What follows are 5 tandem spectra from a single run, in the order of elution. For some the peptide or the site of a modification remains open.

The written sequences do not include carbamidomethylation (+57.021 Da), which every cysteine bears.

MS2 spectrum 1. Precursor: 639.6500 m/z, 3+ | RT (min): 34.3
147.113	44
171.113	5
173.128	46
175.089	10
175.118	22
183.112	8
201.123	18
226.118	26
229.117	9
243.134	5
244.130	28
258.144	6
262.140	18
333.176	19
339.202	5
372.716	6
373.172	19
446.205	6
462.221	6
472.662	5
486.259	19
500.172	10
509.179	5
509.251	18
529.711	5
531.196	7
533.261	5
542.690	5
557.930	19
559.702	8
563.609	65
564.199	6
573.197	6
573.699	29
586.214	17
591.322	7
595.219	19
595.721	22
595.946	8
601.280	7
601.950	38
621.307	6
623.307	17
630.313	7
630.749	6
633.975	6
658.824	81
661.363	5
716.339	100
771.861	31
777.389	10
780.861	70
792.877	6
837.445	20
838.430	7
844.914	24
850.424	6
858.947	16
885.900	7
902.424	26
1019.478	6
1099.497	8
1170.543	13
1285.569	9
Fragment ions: y1 = 147.113, a2 = 201.123, b2 = 229.117, y2-H2O = 244.130, int. KE = 258.144, y2 = 262.140, y3 = 333.176, b3-H2O = 339.202, int. DKE = 373.172, y4 = 462.221, b4 = 486.259, y9++ = 509.251, y5 = 533.261, y15+++ = 563.609, b5 = 601.280, y16+++ = 601.950, y11++ = 623.307, prec-NH3+++ = 633.975, y12++ = 658.824, y13++ = 716.339, y14-H2O++ = 771.861, y14++ = 780.861, b14++ = 792.877, y15++ = 844.914, y16++ = 902.424
Assignment: LDKEN(deam)ALDRAEQAEADK
Match probability: 45%
Alternatives: LDKEN(deam)AIDRAEQAEADK, probability 45%

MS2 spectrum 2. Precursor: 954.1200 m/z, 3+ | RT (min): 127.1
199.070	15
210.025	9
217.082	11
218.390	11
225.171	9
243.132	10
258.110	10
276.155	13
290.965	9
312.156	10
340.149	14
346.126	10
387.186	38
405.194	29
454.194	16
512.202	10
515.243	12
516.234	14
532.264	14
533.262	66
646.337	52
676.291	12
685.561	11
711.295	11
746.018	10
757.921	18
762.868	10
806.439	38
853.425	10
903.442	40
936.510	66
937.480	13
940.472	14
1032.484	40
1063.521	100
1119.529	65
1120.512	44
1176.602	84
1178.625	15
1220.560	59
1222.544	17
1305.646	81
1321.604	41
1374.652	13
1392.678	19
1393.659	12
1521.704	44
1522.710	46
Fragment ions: int. ES-H2O = 199.070, int. ES = 217.082, int. EI = 243.132, b2 = 258.110, y2 = 276.155, int. VN(deam)P = 312.156, b3-NH3 = 340.149, int. ESE = 346.126, y3-H2O = 387.186, y3 = 405.194, b4-H2O = 454.194, y4-H2O = 515.243, y4-NH3 = 516.234, b9-H2O++ = 532.264, y4 = 533.262, y5 = 646.337, y7 = 903.442, y8 = 1032.484, b9-H2O = 1063.521, y9 = 1119.529, b10-H2O = 1176.602, y10 = 1220.560, b11-H2O = 1305.646, y11 = 1321.604, b12-H2O = 1392.678, b12-NH3 = 1393.659, b13-H2O = 1521.704, b13-NH3 = 1522.710
Assignment: QEVN(deam)PVRQEIESETTSEEQIQEEK
Match probability: 40%
Alternatives: QEVNPVRQ(deam)EIESETTSEEQIQEEK, probability 30%; QEVNPVRQEIESETTSEEQIQEEK picked at isotope +1, probability 10%; Q(deam)EVNPVRQEIESETTSEEQIQEEK, probability 5%

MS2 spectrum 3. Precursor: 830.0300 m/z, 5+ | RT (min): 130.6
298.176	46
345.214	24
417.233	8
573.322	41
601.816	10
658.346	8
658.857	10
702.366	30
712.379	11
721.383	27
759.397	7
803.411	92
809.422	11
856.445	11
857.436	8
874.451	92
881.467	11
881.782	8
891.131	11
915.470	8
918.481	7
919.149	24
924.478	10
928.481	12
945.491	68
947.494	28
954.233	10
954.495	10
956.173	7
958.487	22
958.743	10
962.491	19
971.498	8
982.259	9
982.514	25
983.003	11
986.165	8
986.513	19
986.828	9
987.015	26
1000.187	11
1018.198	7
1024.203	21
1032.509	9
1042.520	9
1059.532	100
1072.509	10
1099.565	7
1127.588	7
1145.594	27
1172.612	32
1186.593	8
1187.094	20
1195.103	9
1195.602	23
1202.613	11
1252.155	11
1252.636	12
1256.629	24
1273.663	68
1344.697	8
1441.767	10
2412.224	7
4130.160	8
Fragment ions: b3-H2O = 298.176, y3 = 345.214, b4 = 417.233, y5 = 573.322, y6 = 702.366, y14-H2O++ = 712.379, y14++ = 721.383, b15++ = 759.397, y7 = 803.411, y8-H2O = 856.445, y8-NH3 = 857.436, y8 = 874.451, y9 = 945.491, y10 = 1059.532, y20++ = 1072.509, b11 = 1127.588, y11 = 1172.612, b24++ = 1252.155, y12-NH3 = 1256.629, y12 = 1273.663, y13 = 1344.697, y14 = 1441.767
Assignment: TTLTGLRPGTEYGIGVSAVKEDKESNPATINAATELDTPK picked at isotope +1
Match probability: 65%
Alternatives: TTLTGLRPGTEYGIGVSAVKEDKESN(deam)PATINAATELDTPK, probability 25%

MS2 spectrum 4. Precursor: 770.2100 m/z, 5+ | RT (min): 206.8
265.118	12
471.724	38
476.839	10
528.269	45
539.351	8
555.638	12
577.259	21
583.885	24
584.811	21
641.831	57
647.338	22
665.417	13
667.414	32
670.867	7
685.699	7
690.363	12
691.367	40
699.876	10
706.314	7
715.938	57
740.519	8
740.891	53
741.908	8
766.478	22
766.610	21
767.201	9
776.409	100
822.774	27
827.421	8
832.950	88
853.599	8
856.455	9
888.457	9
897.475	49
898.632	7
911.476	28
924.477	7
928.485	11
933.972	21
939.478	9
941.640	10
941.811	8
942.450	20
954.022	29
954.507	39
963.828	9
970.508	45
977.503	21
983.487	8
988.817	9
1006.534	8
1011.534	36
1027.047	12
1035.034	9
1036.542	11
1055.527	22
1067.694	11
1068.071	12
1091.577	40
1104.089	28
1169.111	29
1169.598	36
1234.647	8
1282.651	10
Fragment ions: int. TY = 265.118, b7++ = 471.724, b8++ = 528.269, y14+++ = 555.638, y5 = 577.259, b9++ = 584.811, b10++ = 641.831, b16+++ = 647.338, y11++ = 690.363, b11++ = 691.367, y6 = 706.314, y12++ = 740.891, prec-NH3^5 = 766.610, y13++ = 776.409, b6 = 827.421, y14++ = 832.950, b14++ = 856.455, y15-H2O++ = 888.457, y15++ = 897.475, b7 = 942.450, y16++ = 954.022, b16++ = 970.508, y17++ = 1011.534, b17++ = 1027.047, b8 = 1055.527, y18++ = 1068.071, b18++ = 1091.577, y20++ = 1169.111, b10 = 1282.651
Assignment: HLREYQDLLNVKMALDIEIATYRKLLEGEESR picked at isotope +1
Match probability: 90%

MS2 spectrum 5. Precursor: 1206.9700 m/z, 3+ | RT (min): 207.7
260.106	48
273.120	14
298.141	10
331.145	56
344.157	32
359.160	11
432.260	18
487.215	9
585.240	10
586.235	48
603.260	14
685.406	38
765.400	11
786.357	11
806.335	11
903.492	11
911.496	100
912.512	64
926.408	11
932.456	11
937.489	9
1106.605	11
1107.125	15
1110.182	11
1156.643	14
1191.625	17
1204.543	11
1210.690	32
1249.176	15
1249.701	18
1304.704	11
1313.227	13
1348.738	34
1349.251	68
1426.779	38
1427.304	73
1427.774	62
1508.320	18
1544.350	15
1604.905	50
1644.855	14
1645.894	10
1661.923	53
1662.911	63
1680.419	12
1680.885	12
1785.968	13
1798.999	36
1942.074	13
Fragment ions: b2 = 260.106, int. ASN = 273.120, b3 = 331.145, int. ASNA = 344.157, y3 = 432.260, b6-H2O = 585.240, b6-NH3 = 586.235, b6 = 603.260, y6 = 685.406, y8 = 911.496, y21++ = 1106.605, y11 = 1210.690, y24++ = 1249.176, y25-NH3++ = 1304.704, y25++ = 1313.227, y26++ = 1348.738, y26++ isotope = 1349.251, y28++ = 1426.779, y29++ = 1508.320, y15 = 1604.905, y16 = 1661.923, y17 = 1798.999
Assignment: CVASNAYGVAQSVVNLSVHGPPTVSVLPEGPVWVK picked at isotope +1
Match probability: 90%

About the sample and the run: Sample origin: Homo sapiens. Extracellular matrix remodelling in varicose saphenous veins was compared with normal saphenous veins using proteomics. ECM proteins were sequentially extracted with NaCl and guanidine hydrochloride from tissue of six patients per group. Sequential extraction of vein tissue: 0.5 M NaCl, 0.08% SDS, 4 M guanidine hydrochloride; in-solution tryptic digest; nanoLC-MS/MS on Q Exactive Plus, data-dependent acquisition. Sample conditions: material: saphenous vein tissue; clinical group: varicose vein; extract: 4 M guanidine hydrochloride extract. Proteolysis: trypsin. Acquired with HCD fragmentation.